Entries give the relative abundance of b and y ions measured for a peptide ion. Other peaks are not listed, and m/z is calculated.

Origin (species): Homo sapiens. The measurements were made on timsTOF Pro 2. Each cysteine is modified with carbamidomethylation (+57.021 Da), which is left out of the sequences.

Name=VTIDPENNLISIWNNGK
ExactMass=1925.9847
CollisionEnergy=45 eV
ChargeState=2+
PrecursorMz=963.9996
Peak | mz | INTENSITY | label
1 | 818.416 | 100 | y7+
2 | 731.383 | 37 | y6+
3 | 618.299 | 33 | y5+
4 | 432.220 | 29 | y4+
5 | 1109.584 | 23 | b10+
6 | 1309.700 | 22 | b12+
7 | 883.416 | 22 | b8+
8 | 769.373 | 20 | b7+
9 | 931.500 | 19 | y8+
10 | 1272.670 | 18 | y11+
11 | 1401.712 | 17 | y12+
12 | 996.500 | 16 | b9+
13 | 429.234 | 15 | b4+
14 | 1044.584 | 14 | y9+
15 | 1498.765 | 13 | y13+
16 | 318.177 | 9 | y3+
17 | 655.330 | 8 | b6+
18 | 1158.627 | 7 | y10+
$$$$

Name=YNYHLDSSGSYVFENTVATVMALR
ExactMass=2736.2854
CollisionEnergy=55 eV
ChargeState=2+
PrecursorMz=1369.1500
Peak | mz | INTENSITY | label
1 | 359.240 | 100 | y3+
2 | 490.281 | 91 | y4+
3 | 589.349 | 88 | y5+
4 | 578.236 | 72 | b4+
5 | 1287.528 | 60 | b11+
6 | 1450.772 | 56 | y13+
7 | 690.397 | 53 | y6+
8 | 1037.432 | 50 | b9+
$$$$

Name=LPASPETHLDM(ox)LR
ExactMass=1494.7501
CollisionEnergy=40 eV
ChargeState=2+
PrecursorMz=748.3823
Peak | mz | INTENSITY | label
1 | 369.213 | 100 | b4+
2 | 800.408 | 71 | y6+
3 | 901.456 | 57 | y7+
4 | 595.309 | 52 | b6+
5 | 833.415 | 43 | b8+
6 | 663.349 | 39 | y5+
7 | 1127.551 | 23 | y9+
$$$$

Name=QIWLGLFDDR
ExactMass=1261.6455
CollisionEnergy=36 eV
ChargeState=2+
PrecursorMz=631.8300
Peak | mz | INTENSITY | label
1 | 722.347 | 100 | y6+
2 | 835.431 | 86 | y7+
3 | 1021.510 | 83 | y8+
4 | 665.325 | 54 | y5+
5 | 242.150 | 41 | b2+
6 | 405.173 | 26 | y3+
7 | 541.313 | 24 | b4+
8 | 290.146 | 22 | y2+
9 | 428.229 | 21 | b3+
10 | 598.335 | 18 | b5+
11 | 552.241 | 17 | y4+
12 | 1134.594 | 16 | y9+
13 | 858.487 | 12 | b7+
$$$$

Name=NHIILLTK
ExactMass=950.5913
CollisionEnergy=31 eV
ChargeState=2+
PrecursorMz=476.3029
Peak | mz | INTENSITY | label
1 | 361.245 | 100 | y3+
2 | 474.329 | 99 | y4+
3 | 591.361 | 80 | b5+
4 | 252.109 | 72 | b2+
5 | 700.497 | 70 | y6+
6 | 478.277 | 63 | b4+
7 | 587.413 | 52 | y5+
8 | 365.193 | 44 | b3+
9 | 704.445 | 38 | b6+
$$$$

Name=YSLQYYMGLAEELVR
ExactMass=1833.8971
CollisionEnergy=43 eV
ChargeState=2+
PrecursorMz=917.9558
Peak | mz | INTENSITY | label
1 | 274.187 | 100 | y2+
2 | 716.394 | 80 | y6+
3 | 886.499 | 79 | y8+
4 | 1190.555 | 74 | b10+
5 | 1471.725 | 73 | y12+
6 | 818.372 | 71 | b6+
7 | 364.187 | 67 | b3+
8 | 1180.603 | 66 | y10+
9 | 1584.809 | 64 | y13+
10 | 655.309 | 56 | b5+
11 | 492.245 | 49 | b4+
12 | 645.357 | 48 | y5+
13 | 949.412 | 36 | b7+
14 | 1006.434 | 36 | b8+
15 | 1017.540 | 33 | y9+
16 | 1343.666 | 25 | y11+
17 | 1119.518 | 25 | b9+
$$$$

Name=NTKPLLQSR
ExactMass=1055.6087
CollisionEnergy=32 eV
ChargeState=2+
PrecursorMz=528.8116
Peak | mz | INTENSITY | label
1 | 503.294 | 100 | y4+
2 | 713.430 | 97 | y6+
3 | 616.378 | 84 | y5+
4 | 942.573 | 55 | y8+
5 | 841.525 | 22 | y7+
6 | 667.414 | 11 | b6+
$$$$

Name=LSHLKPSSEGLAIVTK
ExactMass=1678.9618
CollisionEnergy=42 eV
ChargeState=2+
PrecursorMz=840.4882
Peak | mz | INTENSITY | label
1 | 460.313 | 100 | y4+
2 | 451.266 | 97 | b4+
3 | 338.182 | 94 | b3+
4 | 347.229 | 67 | y3+
5 | 579.361 | 61 | b5+
6 | 1101.615 | 54 | y11+
7 | 979.521 | 37 | b9+
$$$$